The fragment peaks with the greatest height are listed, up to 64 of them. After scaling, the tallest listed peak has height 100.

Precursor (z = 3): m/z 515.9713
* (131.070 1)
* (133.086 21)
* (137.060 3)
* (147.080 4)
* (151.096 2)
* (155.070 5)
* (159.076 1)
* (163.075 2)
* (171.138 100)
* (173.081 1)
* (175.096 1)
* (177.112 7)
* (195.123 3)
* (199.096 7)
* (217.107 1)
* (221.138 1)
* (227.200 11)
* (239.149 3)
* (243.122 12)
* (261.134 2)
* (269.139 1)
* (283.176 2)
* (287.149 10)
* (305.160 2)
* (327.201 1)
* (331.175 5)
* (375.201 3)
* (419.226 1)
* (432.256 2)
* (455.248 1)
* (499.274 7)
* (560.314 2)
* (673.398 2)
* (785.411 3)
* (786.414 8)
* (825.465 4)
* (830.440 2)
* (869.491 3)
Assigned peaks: y4 432.26 | y5 560.31 | y6 673.40 | a2 159.08
Possible identities:
* GESILLFLIQTVGR (tentative)
Neutral mass: 1544.892 Da

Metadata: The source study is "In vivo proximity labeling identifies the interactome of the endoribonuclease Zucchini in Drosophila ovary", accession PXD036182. The sample is from Drosophila melanogaster. Conditions of this sample: material: ovary; extract: streptavidin-enriched biotinylated peptides. Cleavage enzyme: trypsin. Instrument = Orbitrap Eclipse; fragmentation = HCD.